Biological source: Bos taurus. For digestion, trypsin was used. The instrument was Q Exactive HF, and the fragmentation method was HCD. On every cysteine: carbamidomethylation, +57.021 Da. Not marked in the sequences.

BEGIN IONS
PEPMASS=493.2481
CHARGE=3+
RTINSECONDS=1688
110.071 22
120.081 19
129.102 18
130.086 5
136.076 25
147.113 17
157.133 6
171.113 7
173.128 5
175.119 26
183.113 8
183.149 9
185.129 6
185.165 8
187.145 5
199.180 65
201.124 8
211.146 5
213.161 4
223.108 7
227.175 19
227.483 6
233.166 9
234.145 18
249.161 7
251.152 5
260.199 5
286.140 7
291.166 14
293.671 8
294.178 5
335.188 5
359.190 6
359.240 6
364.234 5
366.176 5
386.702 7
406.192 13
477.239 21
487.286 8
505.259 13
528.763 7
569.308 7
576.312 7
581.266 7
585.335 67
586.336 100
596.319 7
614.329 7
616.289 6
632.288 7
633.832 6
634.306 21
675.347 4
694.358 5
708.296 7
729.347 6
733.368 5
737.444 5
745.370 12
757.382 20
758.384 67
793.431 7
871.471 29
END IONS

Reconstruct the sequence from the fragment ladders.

The neutral mass of the precursor (m/z 493.2481, 3+) is 1476.722 Da.

y series, read from the C-terminus, starting from water plus a proton (19.018):
y1 147.113: +128.095 = K
y2 234.145: +87.032 = S
y3 291.166: +57.021 = G
y4 406.192: +115.026 = D
y5 505.259: +99.067 = V
y6 634.306: +129.047 = E
y7 733.368: +99.062 = V
Step from the last y ion to MH+: 744.36 = an open gap

b-ion series, N-terminus onward, starting at 1.007 (a proton):
b2 227.175: +226.168 = a mass that would fit L/I + L/I
b3 364.234: +137.059 = H
b5 614.329: +250.095 = maybe S + Y; order not shown
b6 745.370: +131.041 = M

Reading, N- to C-terminus: <gap 226.168>H<gap 250.095>MVEVDGSK (unresolved stretches are given as masses).

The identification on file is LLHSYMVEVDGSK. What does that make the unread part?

226.168 Da is LL, whose residues add up to 226.168.
250.095 Da is SY, whose residues add up to 250.095.
Whole peptide: calculated 1476.728 Da, measured 1476.722.

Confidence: 0.99
Interpreted peaks: [(110.071, "imm(H)"), (129.102, "y1-H2O"), (130.086, "y1-NH3"), (136.076, "imm(Y)"), (147.113, "y1"), (199.180, "a2"), (227.175, "b2"), (234.145, "y2"), (291.166, "y3"), (364.234, "b3"), (406.192, "y4"), (505.259, "y5"), (586.336, "a5"), (596.319, "b5-H2O"), (614.329, "b5"), (616.289, "y6-H2O"), (634.306, "y6"), (733.368, "y7"), (745.370, "b6")]